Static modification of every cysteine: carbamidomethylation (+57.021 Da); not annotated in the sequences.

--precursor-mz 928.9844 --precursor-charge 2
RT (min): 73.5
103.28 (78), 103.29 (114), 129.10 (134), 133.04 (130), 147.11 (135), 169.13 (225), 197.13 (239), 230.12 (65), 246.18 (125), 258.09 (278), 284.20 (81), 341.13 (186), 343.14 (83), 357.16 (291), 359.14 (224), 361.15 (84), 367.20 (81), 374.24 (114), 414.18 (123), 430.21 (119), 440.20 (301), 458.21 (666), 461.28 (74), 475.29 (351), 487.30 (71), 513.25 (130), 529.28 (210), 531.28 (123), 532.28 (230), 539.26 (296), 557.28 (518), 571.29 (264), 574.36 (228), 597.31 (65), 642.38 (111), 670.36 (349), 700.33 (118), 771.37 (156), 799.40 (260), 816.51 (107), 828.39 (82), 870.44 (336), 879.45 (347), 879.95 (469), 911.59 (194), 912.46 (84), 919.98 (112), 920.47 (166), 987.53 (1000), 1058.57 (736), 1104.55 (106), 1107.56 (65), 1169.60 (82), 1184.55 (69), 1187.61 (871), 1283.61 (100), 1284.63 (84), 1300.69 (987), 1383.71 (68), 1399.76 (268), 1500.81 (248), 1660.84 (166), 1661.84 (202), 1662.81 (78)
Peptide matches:
- VPCTVIEAGPCVVTQVK, 0.99
PTMs: only the fixed ones | Formula: C80H137N21O25S2 | Calculated monoisotopic mass: 1855.9536 Da | Explained intensity: 85% | Backbone bonds with an ion: 14 of 16 | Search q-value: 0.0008 | Stretches of unproven order: G9-C11
Fragment ions: 129.10 (y(1)-H2O), 133.04 (immonium C(cam)), 147.11 (y(1)), 169.13 (a(2)), 197.13 (b(2)), 230.12 (internal-TQ), 246.18 (y(2)), 258.09 (internal-PC), 341.13 (internal-PCT-H2O), 343.14 (internal-CTV-H2O), 357.16 (b(3)), 359.14 (internal-PCT), 361.15 (internal-CTV), 374.24 (y(3)), 414.18 (internal-GPCV), 430.21 (a(4)), 440.20 (b(4)-H2O), 458.21 (b(4)), 475.29 (y(4)), 529.28 (a(5)), 539.26 (b(5)-H2O), 557.28 (b(5)), 571.29 (internal-PCTVI), 574.36 (y(5)), 670.36 (b(6)), 700.33 (internal-PCTVIE), 799.40 (b(7)), 870.44 (b(8)), 879.45 (y(16)^2), 879.95 (y(16)^2+i), 919.98 (p-H2O^2), 920.47 (p-NH3^2), 987.53 (y(9)), 1058.57 (y(10)), 1169.60 (y(11)-H2O), 1184.55 (b(11)), 1187.61 (y(11)), 1283.61 (b(12)), 1300.69 (y(12)), 1399.76 (y(13)), 1500.81 (y(14)), 1660.84 (y(15)), 1661.84 (y(15)+i)

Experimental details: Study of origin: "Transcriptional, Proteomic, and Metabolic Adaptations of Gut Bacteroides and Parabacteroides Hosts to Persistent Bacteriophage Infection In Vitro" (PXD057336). Peptides were produced with trypsin as the protease. Recorded with HCD fragmentation (instrument: Orbitrap Exploris 480).